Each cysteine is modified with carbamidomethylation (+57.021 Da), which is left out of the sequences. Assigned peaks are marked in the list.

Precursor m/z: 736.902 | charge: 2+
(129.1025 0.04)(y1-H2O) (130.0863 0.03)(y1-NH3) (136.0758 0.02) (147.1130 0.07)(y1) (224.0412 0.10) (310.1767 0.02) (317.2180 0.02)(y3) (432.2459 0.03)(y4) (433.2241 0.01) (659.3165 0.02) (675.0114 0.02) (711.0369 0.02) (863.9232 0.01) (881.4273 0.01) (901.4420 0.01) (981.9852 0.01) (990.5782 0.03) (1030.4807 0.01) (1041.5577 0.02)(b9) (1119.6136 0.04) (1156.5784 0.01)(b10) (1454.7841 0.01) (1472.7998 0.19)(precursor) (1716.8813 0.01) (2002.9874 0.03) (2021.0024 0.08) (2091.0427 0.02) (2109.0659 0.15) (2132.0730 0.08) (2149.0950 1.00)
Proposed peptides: {"VARTEEELIN[Deamidated]GIK": 0.85}
Modifications: deamidation on N10
Monoisotopic mass: 1471.7882 Da
Share of listed intensity explained: 19%
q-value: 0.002
Source protein: Biotin carboxylase 1 (accC1, P49787)
Observed mass: 1471.789 Da
Stretches of unproven order: V1-I9, G11-I12

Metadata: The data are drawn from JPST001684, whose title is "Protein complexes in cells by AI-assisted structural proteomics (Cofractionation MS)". Species: Bacillus subtilis subsp. subtilis str. 168. Experimental condition: strain: 168. Digestion protease: trypsin. The mass spectrometer was Q Exactive.